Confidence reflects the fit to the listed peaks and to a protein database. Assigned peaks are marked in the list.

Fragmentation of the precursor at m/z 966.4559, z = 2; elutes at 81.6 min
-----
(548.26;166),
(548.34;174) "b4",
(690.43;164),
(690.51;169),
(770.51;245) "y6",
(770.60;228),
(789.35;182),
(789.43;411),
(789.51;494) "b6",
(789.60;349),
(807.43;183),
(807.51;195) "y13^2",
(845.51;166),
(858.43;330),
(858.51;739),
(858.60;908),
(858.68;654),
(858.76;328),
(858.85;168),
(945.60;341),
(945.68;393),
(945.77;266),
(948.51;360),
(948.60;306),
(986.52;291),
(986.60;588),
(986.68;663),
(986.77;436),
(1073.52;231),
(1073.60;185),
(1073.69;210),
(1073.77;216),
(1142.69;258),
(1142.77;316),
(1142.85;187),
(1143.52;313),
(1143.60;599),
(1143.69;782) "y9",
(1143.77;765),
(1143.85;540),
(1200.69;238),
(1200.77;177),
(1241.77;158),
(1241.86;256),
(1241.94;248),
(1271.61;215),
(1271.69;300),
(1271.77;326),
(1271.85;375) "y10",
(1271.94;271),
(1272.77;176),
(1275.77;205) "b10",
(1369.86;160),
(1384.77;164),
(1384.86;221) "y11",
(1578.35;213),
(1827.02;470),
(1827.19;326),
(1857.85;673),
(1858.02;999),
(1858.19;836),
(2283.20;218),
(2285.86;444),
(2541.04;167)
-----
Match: [+57.0215]-NFNDIKEEDIFEAYK - 35% or anything else - 65%

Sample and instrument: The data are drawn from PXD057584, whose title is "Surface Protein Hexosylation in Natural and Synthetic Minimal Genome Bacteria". The study covers Mycoplasmoides genitalium G37 and Mycoplasma mycoides subsp. capri str. GM12. Sample conditions: strain: JCVI-Syn3A; material: membrane-enriched cell fraction; genotype: synthetic minimal genome; medium: SP4 medium with 3 mg/mL maltose; time: stationary phase; extract: trypsin/Lys-C digest, C18 cleanup. For digestion, trypsin was used. Spectrometer: LTQ Orbitrap Velos Pro. Fragment masses are of low resolution, good to about 0.5 m/z.